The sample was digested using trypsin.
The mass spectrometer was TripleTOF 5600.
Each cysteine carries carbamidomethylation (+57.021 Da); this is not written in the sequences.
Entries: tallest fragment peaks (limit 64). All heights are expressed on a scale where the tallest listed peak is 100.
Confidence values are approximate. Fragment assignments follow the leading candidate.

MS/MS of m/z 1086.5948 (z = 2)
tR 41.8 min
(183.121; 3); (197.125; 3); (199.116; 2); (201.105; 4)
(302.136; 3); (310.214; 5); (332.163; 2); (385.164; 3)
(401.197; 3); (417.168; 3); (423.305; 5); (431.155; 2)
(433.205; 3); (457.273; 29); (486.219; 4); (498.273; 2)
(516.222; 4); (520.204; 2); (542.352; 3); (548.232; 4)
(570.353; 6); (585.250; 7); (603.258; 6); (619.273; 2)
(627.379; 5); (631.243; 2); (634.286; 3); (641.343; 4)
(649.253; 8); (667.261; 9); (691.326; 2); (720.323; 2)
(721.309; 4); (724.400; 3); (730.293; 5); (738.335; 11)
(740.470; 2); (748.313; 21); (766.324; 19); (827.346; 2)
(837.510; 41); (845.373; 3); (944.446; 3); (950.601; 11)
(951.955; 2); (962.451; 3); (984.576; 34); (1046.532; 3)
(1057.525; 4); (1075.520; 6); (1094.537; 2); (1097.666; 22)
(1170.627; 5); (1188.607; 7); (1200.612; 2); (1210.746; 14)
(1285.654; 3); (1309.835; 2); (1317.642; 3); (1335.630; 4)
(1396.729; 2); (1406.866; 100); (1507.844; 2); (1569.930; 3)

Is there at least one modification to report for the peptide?
No, nothing to report.

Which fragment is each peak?
457.27 [y4], 570.35 [y5 +I], 627.38 [y6 +G], 740.47 [y7 +L], 837.51 [y8 +P], 984.58 [y9 +F], 1097.67 [y10 +I], 1210.75 [y11 +I], 1309.84 [y12 +V], 1406.87 [y13 +P], 1569.93 [y14 +Y], 401.20 [b4], 516.22 [b5 +D], 603.26 [b6 +S], 766.32 [b7 +Y], 962.45 [b9 +PV], 1075.52 [b10 +I], 1188.61 [b11 +I], 585.25 [b6-H2O], 748.31 [b7-H2O], 845.37 [b8-H2O], 944.45 [b9-H2O], 1057.53 [b10-H2O], 1317.64 [b12-H2O], 738.34 [a7], 197.13 [int. PV], 302.14 [int. TAE], 310.21 [int. PVI]

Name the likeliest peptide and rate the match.
VTAEDSYPVIIFPLGIPNVK
Probability: 0.99

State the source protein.
Lipoprotein (SAMEA3649733_03247, A0ABD7NR80), residues 45 to 64; number of other genes with the same peptide: 3.

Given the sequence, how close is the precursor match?
We calculate m/z 1086.6012, so the error is -5.9 ppm.